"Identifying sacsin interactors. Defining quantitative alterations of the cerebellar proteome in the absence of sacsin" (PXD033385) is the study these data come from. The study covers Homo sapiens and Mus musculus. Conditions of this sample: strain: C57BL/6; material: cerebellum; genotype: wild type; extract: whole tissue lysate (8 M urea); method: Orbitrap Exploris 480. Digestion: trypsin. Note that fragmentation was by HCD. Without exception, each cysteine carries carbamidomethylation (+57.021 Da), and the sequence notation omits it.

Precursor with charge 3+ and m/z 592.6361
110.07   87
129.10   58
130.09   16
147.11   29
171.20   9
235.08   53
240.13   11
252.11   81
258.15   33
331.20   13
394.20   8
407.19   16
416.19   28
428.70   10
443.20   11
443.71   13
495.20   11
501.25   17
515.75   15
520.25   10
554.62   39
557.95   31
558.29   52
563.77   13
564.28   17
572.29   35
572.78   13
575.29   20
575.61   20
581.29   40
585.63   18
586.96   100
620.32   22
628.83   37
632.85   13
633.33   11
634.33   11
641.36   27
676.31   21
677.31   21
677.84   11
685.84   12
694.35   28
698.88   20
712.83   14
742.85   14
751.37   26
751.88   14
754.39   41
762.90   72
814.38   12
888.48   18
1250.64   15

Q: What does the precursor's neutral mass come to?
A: Evaluating 3 × (m/z − 1.00728) gives 1774.886 Da.

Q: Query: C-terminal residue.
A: Lysine, written K.

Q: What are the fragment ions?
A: 147.11 is y1, 520.25 is y4, 633.33 is y5, 641.36 is y10(2+), 698.88 is y11(2+), 762.90 is y12(2+), 554.62 is y13(3+), 252.11 is b2, 495.20 is b4, 515.75 is b8(2+), 572.29 is b9(2+), 628.83 is b10(2+), 694.35 is b11(2+), 751.37 is b12(2+), 129.10 is y1-H2O, 130.09 is y1-NH3, 258.15 is y2-NH3, 632.85 is y10-NH3(2+), 754.39 is y12-NH3(2+), 235.08 is b2-NH3, 563.77 is b9-NH3(2+), 620.32 is b10-NH3(2+), 685.84 is b11-NH3(2+), 742.85 is b12-NH3(2+), 586.96 is parent-NH3(3+), 110.07 is immonium H, 564.28 is b9-NH3(2+) M+1

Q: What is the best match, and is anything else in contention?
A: NHQDLHRELLMNQK
Confidence in the match: almost certain